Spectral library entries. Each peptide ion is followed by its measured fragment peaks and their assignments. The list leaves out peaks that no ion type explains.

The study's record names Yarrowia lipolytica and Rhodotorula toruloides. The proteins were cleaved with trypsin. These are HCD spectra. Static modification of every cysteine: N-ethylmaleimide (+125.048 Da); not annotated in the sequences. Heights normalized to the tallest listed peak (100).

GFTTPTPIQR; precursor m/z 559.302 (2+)
[
120.0801,5 = imm. F
175.1184,8 = y1
177.1016,16 = a2
185.0914,11 = TT-H2O internal
199.1070,3 = TP internal
203.1024,3 = TT internal
205.0964,9 = b2
242.1488,2 = IQ internal
288.1336,10 = b3-H2O
306.1440,7 = b3
356.2105,19 = y6++
389.1814,23 = b4-H2O
397.7297,3 = y7-H2O++
406.7347,6 = y7++
448.2527,2 = y8-H2O++
513.3135,15 = y4
550.2971,6 = parent-H2O++
614.3603,4 = y5
693.4030,2 = y6-H2O
694.3867,2 = y6-NH3
711.4135,100 = y6
812.4606,14 = y7
913.5066,12 = y8
]
Reliability: firm

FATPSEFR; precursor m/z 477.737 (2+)
[
120.0797,37 = imm. F
171.1111,2 = TP-CO internal
173.0908,3 = AT internal
175.1178,4 = y1
181.0959,2 = TP-H2O internal
191.1166,33 = a2
199.1067,2 = TP internal
219.1115,44 = b2
318.1596,36 = y5++
320.1596,12 = b3
322.1859,15 = y2
359.6784,42 = y6-H2O++
368.6835,22 = y6++
395.1973,15 = y7-H2O++
451.2286,3 = y3
468.7315,13 = parent-H2O++
538.2609,20 = y4
618.2891,2 = y5-NH3
635.3129,100 = y5
736.3604,40 = y6
789.3894,4 = y7-H2O
807.3981,15 = y7
]
Reliability: firm

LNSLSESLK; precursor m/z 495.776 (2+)
[
129.1011,2 = y1-H2O
130.0851,2 = y1-NH3
147.1115,5 = y1
173.1271,2 = SL-CO internal
183.1115,14 = SL-H2O internal
200.1381,7 = a2
201.1219,1 = SL internal
202.0810,2 = NS internal
211.1065,16 = b2-NH3
228.1328,32 = b2
260.1955,3 = y2
286.1016,2 = SES-H2O internal
297.1544,8 = b3-H2O
298.1384,3 = b3-NH3
304.1123,2 = SES internal
315.1648,8 = b3
347.2274,8 = y3
373.2069,7 = y7-H2O++
410.2377,1 = b4-H2O
411.2222,1 = b4-NH3
417.1974,1 = SLSE internal
430.2283,7 = y8-H2O++
430.7209,2 = y8-NH3++
439.2336,1 = y8++
476.2697,6 = y4
486.7701,12 = parent-H2O++
487.2630,5 = parent-NH3++
545.2905,2 = y5-H2O
563.3019,53 = y5
676.3861,20 = y6
745.4072,8 = y7-H2O
763.4176,100 = y7
859.4493,9 = y8-H2O
860.4340,15 = y8-NH3
877.4600,49 = y8
]
Reliability: firm

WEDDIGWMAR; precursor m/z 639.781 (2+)
[
159.0905,33 = imm. W
175.1178,10 = y1
288.1349,11 = a2
316.1279,14 = b2
377.1938,12 = y3
563.2761,12 = y4
620.2977,89 = y5
631.2712,15 = parent-NH3++
733.3772,24 = y6
848.4091,20 = y7
963.4379,100 = y8
1074.4774,10 = y9-H2O
1092.4744,31 = y9
]
Reliability: firm

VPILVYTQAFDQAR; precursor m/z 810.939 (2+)
[
120.0804,2 = imm. F
136.0754,3 = imm. Y
169.1333,8 = a2
175.1175,5 = y1
183.1489,11 = PI-CO internal
197.1281,19 = b2
211.1436,11 = PI internal
310.2122,19 = b3
324.2281,21 = PIL internal
374.2139,9 = y3
395.3020,11 = a4
423.2965,43 = b4
494.3690,4 = a5
522.3653,21 = b5
586.3585,5 = PILVY internal
636.3102,10 = y5
657.4353,3 = a6
685.4291,8 = b6
707.3464,17 = y6
761.4063,15 = y13++
801.9363,6 = parent-H2O++
818.3823,3 = y7-NH3
835.4127,13 = y7
936.4519,42 = y8
1099.5161,100 = y9
1180.5795,3 = y10-H2O
1198.5839,51 = y10
1311.6669,46 = y11
1424.7510,17 = y12
]
Reliability: firm